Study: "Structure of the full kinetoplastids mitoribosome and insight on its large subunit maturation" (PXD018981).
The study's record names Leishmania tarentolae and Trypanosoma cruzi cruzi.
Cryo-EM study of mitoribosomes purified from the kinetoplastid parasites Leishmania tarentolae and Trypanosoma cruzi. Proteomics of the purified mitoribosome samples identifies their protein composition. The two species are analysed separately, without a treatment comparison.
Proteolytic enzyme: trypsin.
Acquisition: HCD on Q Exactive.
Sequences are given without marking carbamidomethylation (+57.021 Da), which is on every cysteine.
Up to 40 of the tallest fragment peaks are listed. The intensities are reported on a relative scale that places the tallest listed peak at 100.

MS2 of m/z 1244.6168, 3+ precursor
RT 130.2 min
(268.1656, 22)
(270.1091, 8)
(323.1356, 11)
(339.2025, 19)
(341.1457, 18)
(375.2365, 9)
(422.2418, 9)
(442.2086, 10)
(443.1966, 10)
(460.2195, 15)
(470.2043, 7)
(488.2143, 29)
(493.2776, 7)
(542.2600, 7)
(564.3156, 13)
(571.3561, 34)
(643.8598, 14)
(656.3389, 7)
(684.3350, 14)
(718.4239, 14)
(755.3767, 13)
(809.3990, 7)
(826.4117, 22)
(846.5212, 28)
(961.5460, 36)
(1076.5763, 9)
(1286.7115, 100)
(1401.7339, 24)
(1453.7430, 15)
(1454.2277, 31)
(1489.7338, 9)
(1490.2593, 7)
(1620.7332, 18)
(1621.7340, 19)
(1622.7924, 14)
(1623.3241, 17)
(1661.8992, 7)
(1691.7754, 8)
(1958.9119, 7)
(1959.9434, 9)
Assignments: 268.1656 internal-APV, 270.1091 internal-DGP, 339.2025 internal-APVA, 341.1457 internal-DGPA, 375.2365 y3, 460.2195 a5, 470.2043 b5-H2O, 488.2143 b5, 564.3156 internal-PVAAPQ, 571.3561 y5, 643.8598 y11^2, 656.3389 a7, 684.3350 b7, 718.4239 y6, 755.3767 b8, 826.4117 b9, 846.5212 y7, 961.5460 y8, 1076.5763 y9, 1286.7115 y11, 1401.7339 y12, 1661.8992 y14
Best candidate: FDGPAPVAAPQNMNSTKTNEFIDPIDDKFPVSIR [fairly high]
Mods: none; Formula: C166H255N43O53S; Error: -0.4 ppm; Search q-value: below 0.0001; Protein's organism: Leishmania tarentolae; Order not fixed by the main ion series: F1-A5, P6-V7, P10-E20, F21-I22, P24-I25, P30-V31, S32-R34